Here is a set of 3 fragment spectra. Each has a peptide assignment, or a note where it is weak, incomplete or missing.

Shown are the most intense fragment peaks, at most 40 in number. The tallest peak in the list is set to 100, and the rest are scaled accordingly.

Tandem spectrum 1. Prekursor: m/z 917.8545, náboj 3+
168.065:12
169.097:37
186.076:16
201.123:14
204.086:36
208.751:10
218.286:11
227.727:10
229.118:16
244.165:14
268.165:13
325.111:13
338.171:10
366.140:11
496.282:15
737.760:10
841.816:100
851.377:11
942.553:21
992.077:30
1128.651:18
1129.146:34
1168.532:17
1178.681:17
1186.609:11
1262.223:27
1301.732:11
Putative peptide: VEPAVSSVVNSIQVLTSKAAILETAPK (about even)
Observed mass: 2750.542 Da
Peaks accounted for:
201.12 a2
229.12 b2
244.17 y2
268.17 internal-PAV
496.28 b5
841.82 y25+++
992.08 y19++
1128.65 y11
1262.22 y25++

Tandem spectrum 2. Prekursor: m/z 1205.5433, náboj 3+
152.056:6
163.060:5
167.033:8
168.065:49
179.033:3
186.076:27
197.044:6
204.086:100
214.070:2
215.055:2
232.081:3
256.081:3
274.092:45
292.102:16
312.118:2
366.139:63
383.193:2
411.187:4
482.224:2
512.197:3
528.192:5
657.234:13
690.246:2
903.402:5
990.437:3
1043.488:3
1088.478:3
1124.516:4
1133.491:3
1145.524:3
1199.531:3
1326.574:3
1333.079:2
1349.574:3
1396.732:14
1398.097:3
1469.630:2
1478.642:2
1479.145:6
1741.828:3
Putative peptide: (pyro)-QAEVANQETKEDLPAENGETKTEESPASDEAGEK (about even)
Observed mass: 3613.608 Da
Peaks accounted for:
312.12 b3
383.19 a4
411.19 b4
482.22 b5
903.40 y9
990.44 y10
1088.48 y21++
1124.52 b21-H2O++
1199.53 precursor-H2O+++
1326.57 b12
1349.57 y13

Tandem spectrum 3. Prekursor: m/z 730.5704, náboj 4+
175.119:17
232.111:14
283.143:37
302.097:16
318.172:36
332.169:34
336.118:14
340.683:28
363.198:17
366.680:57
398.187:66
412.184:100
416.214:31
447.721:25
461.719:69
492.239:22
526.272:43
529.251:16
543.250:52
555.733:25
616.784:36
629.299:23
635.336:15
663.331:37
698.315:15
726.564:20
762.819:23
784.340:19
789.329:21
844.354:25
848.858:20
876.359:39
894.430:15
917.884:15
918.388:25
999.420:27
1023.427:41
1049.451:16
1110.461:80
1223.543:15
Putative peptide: SRPANHC(cam)VYFYGDEISFSC(cam)HETSR (almost certain)
Calculated monoisotopic mass: 2918.2501 Da
Cleavages seen: 17 of 23
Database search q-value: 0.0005
Observed mass: 2918.252 Da
Peaks accounted for:
175.12 y1
302.10 internal-GDE
332.17 b6++
336.12 internal-YGD
363.20 y3
412.18 b7++
461.72 b8++
492.24 y4
526.27 b5
543.25 b9++
555.73 y9++
616.78 b10++
629.30 y5
635.34 a6
663.33 b6
698.32 b11++
762.82 y13++
784.34 b13++
789.33 y6
844.35 y14++
848.86 b14++
876.36 y7
917.88 y15++
918.39 y15++ isotope
999.42 y16++
1023.43 y8
1110.46 y9
1223.54 y10

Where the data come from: The enzyme used for digestion was trypsin. MS/MS fragmentation: HCD.